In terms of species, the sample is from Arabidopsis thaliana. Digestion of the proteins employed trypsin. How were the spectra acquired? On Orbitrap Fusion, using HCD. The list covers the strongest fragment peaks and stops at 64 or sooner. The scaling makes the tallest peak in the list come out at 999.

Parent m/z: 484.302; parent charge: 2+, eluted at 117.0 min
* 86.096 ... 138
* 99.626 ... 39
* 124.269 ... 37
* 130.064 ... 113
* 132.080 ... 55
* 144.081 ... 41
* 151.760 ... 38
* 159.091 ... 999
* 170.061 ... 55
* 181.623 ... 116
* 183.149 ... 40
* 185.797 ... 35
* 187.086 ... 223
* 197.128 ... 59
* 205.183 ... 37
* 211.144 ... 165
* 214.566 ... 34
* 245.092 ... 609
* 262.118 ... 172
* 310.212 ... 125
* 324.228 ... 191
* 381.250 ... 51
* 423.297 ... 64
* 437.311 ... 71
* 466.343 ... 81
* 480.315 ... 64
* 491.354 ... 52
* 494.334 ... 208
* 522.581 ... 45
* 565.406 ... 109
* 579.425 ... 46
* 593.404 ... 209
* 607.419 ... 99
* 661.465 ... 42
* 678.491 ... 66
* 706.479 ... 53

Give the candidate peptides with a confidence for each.
VPLILGIWG 98%

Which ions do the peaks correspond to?
mz,ion
159.09,Imm-W
593.40,b6
494.33,int(PLILG)
324.23,int(PLI)
262.12,y2
86.10,Imm-L/I
310.21,b3
565.41,a6
607.42,int(PLILGI)
437.31,int(PLIL)
678.49,a7
423.30,b4
197.13,b2
706.48,b7